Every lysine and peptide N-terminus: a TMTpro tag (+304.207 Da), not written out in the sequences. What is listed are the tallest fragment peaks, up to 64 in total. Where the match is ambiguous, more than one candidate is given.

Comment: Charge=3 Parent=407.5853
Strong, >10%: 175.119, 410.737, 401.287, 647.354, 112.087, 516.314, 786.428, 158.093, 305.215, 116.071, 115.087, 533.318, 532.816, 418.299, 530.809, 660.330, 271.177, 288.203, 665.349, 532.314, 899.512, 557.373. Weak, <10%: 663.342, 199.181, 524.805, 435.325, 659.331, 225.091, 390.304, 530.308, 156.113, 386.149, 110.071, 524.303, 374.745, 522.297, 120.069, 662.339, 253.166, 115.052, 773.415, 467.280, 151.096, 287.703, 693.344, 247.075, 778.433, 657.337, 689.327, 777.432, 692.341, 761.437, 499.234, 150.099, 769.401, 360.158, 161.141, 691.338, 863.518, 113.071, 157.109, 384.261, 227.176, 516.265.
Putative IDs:
  LRMDLIR (prob. 99%)
Modifications: only the fixed ones | Molecular formula: C47[13C]7H98N14[15N]2O13S | Calculated mass: 1219.7396 Da | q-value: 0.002 | Taxon: Homo sapiens | Measured neutral mass: 1219.734 Da
Fragment matches: 112.087 is immonium R-NH3, 157.109 is y1-H2O, 158.093 is y1-NH3, 175.119 is y1, 199.181 is int. LI-CO, 227.176 is int. LI, 247.075 is int. MD, 271.177 is y2-NH3, 287.703 is b2^2, 288.203 is y2, 305.215 is tag ion, 360.158 is int. MDL, 384.261 is y3-NH3, 390.304 is a1, 401.287 is y3, 410.737 is b4^2, 418.299 is b1, 467.280 is b5^2, 516.314 is y4, 557.373 is b2-NH3, 647.354 is y5, 786.428 is y6-NH3

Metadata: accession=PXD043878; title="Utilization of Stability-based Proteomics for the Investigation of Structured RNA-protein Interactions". The sample was obtained from Homo sapiens. Recorded for this sample: strain: LNCaP; material: nuclear lysate. Proteolysis was carried out with trypsin. Acquisition: HCD on Orbitrap Exploris 480.